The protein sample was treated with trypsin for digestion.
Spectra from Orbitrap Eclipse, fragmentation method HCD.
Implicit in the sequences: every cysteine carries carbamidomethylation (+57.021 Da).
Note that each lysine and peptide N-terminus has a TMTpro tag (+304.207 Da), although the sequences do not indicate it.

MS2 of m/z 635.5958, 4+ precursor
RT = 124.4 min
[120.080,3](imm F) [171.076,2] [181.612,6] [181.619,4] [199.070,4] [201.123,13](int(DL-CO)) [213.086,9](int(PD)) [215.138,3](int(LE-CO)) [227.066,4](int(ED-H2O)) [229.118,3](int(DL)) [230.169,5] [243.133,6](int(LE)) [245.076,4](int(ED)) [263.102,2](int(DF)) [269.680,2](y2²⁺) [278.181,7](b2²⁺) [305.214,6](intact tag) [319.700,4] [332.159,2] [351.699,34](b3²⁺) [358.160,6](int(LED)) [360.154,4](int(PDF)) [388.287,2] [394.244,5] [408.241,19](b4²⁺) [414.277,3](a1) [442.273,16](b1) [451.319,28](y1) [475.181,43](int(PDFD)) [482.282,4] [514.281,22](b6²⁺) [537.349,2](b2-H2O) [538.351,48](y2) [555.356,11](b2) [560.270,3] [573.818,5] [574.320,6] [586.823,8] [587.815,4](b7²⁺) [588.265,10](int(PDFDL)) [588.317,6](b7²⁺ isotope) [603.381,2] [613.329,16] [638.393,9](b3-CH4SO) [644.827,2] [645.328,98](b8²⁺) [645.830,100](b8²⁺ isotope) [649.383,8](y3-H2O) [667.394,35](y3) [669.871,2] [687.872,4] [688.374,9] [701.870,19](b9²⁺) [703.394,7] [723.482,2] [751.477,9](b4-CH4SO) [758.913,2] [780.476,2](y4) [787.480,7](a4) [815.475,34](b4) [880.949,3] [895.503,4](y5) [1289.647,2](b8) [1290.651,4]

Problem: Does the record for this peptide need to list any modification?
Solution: Yes, the peptide carries oxidation on M3.

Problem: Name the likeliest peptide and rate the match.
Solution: HLM[Oxidation]LPDFDLLEDIESK, firm, 99%

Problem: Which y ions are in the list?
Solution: y1, y2, y3, y4 and y5.

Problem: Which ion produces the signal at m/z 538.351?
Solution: The ion y2 gives the peak at m/z 538.351; it corresponds to the last 2 residues (SK), charge 1+.

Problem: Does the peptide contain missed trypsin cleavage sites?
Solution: None.